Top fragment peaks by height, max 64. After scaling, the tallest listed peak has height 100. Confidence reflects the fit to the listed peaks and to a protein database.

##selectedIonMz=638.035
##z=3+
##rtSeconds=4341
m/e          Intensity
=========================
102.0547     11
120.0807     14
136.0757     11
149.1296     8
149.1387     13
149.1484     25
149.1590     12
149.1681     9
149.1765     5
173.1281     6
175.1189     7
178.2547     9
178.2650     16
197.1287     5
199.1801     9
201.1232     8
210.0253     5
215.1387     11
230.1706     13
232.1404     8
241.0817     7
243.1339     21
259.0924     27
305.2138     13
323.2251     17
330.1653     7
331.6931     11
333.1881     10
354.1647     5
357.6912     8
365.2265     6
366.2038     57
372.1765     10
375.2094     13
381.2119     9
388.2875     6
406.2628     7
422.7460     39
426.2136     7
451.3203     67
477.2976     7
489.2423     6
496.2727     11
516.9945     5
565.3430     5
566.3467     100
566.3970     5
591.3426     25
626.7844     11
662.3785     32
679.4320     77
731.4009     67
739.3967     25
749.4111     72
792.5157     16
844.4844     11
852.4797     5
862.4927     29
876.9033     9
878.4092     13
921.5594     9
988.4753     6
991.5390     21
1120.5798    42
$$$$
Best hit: (+304.21)-TANASLEEIIDK(+304.21)
Probability correct: 99%
Modified residues: a TMTpro tag on the N-terminus and a TMTpro tag on K12; Elemental formula: C71[13C]14H144N16[15N]4O28; Explained intensity: 61%; Cleavages seen: 11 of 11; Observed mass: 1911.083 Da; Stretches of unproven order: none
Assignments:
| m/z | ion |
|---|---|
| 102.0547 | immonium E |
| 173.1281 | SL-CO internal |
| 201.1232 | SL internal |
| 215.1387 | LE-CO internal |
| 241.0817 | EE-H2O internal |
| 243.1339 | LE internal |
| 259.0924 | EE internal |
| 305.2138 | whole tag |
| 330.1653 | SLE internal |
| 354.1647 | LEE-H2O internal |
| 372.1765 | LEE internal |
| 406.2628 | b1 |
| 451.3203 | y1 |
| 477.2976 | b2 |
| 566.3467 | y2 |
| 591.3426 | b3 |
| 662.3785 | b4 |
| 679.4320 | y3 |
| 731.4009 | b5-H2O |
| 749.4111 | b5 |
| 792.5157 | y4 |
| 844.4844 | b6-H2O |
| 862.4927 | b6 |
| 921.5594 | y5 |
| 991.5390 | b7 |
| 1120.5798 | b8 |

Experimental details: The sample derives from Mus musculus. Experimental condition: material: heart. Digestion was done with trypsin. The spectra come from Orbitrap Fusion Lumos, and fragmentation was by HCD.